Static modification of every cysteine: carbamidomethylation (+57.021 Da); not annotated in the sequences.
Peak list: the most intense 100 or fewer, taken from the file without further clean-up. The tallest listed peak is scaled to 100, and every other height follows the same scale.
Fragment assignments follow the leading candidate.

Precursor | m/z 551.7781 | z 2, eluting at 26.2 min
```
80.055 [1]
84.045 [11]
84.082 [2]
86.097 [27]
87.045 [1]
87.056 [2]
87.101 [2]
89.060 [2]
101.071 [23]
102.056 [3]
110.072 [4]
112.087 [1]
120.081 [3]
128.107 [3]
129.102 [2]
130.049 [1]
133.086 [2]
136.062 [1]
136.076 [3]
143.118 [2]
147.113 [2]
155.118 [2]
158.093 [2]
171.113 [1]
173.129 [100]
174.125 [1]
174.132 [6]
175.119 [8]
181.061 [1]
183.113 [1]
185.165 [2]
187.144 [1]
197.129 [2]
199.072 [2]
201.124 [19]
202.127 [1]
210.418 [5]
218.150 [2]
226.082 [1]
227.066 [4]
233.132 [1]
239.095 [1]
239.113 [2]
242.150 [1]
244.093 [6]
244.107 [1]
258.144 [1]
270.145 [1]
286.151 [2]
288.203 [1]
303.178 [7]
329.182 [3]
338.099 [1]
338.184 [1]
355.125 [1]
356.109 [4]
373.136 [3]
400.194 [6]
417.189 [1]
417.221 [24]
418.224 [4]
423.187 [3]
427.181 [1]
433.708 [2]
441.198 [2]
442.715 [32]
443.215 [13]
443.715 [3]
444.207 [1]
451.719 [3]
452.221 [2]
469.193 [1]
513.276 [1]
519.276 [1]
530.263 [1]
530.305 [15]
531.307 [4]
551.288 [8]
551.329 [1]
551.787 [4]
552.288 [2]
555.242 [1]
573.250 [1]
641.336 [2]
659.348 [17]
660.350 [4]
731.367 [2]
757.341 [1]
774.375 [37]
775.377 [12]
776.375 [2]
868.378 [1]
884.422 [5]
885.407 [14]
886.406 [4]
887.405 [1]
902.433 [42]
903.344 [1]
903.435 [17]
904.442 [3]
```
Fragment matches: y1 +R at 175.119, y2 +Q at 303.178, y3 +N at 417.221, y4 +I at 530.305, y5 +E at 659.348, y6 +D at 774.375, y7 +Q at 902.433, y7++ at 451.719, b2 +SI at 201.124, b3 +Q at 329.182, b4 +D at 444.207, b5 +E at 573.250, y1-NH3 at 158.093, y2-NH3 at 286.151, y3-NH3 at 400.194, y4-NH3 at 513.276, y5-H2O at 641.336, y6-NH3 at 757.341, y7-H2O at 884.422, y7-NH3 at 885.407, y7-H2O++ at 442.715, b2-H2O at 183.113, b4-NH3 at 427.181, b5-H2O at 555.242, a2 at 173.129, int(IQ) at 242.150, int(QD) at 244.093, int(QDE-H2O) at 355.125, int(QDE) at 373.136, E-H2O immonium at 84.045, L/I immonium at 86.097, N immonium at 87.056, Q immonium at 101.071, E immonium at 102.056, R-NH3 immonium at 112.087, L/I immonium isotope at 87.101, a2 isotope at 174.132, b2 isotope at 202.127, y3 isotope at 418.224, y7-H2O++ isotope at 443.215, y7-H2O++ 2nd isotope at 443.715, y7++ isotope at 452.221, y4 isotope at 531.307, y5 isotope at 660.350, y6 isotope at 775.377, y6 2nd isotope at 776.375, y7-NH3 isotope at 886.406, y7-NH3 2nd isotope at 887.405, y7 isotope at 903.435, y7 2nd isotope at 904.442
Call: SIQDEINQR
Confidence: secure, 99%
Molecular formula: C44H75N15O18
Calculated mass: 1101.5415 Da
Error: +0.2 ppm
Bond coverage: 7 of 8
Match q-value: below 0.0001
Source protein: Flagellin (fliC, Q0JYN2)
Protein positions: 111-119
Taxon: Cupriavidus necator
Neutral mass: 1101.542 Da
Order not fixed by the main ion series: S1-I2

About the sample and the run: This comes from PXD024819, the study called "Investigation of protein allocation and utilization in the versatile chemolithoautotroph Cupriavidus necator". In terms of species, the sample is from Cupriavidus necator H16. Experimental condition: strain: H16 (DSM 428); genome: GCA_000009285.2; material: whole cells; setting: chemostat steady state; medium: minimal medium, ammonium limitation (fructose carbon source); dilution rate: 0.25 per hour. Enzyme used for proteolysis: trypsin. Fragmentation by HCD; spectra measured on Q Exactive HF.